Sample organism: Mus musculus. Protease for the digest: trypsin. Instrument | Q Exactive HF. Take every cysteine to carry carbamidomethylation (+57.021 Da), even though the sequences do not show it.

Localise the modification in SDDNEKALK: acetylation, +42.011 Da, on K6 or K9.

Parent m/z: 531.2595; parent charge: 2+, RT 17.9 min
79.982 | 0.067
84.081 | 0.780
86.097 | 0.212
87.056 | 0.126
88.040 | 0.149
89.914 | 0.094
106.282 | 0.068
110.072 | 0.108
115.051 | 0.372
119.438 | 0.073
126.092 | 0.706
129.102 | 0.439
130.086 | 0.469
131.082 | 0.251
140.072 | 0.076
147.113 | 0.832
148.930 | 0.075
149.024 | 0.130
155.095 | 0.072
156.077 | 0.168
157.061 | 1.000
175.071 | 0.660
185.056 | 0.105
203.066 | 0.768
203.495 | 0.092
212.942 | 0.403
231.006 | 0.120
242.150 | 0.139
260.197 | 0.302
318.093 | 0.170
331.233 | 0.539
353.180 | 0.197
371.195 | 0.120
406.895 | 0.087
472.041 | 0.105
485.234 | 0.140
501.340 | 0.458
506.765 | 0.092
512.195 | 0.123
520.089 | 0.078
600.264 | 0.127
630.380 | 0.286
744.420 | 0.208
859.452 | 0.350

K6 is the modified position, so the peptide reads SDDNEK(ac)ALK. Agreement with y1 at 147.113, y2 at 260.197 and y3 at 331.233 is found for K6 but not for K9.

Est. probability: 99%
Identified fragments:
  84.081 imm. K-NH3
  86.097 imm. L/I
  87.056 imm. N
  88.040 imm. D
  126.092 imm. K(ac)-NH3
  129.102 y1-H2O
  130.086 y1-NH3
  147.113 y1
  175.071 a2
  185.056 b2-H2O
  203.066 b2
  242.150 internal K(ac)A
  260.197 y2
  318.093 b3
  331.233 y3
  353.180 internal EK(ac)A-H2O
  371.195 internal EK(ac)A
  485.234 internal NEK(ac)A
  501.340 y4
  630.380 y5
  744.420 y6
  859.452 y7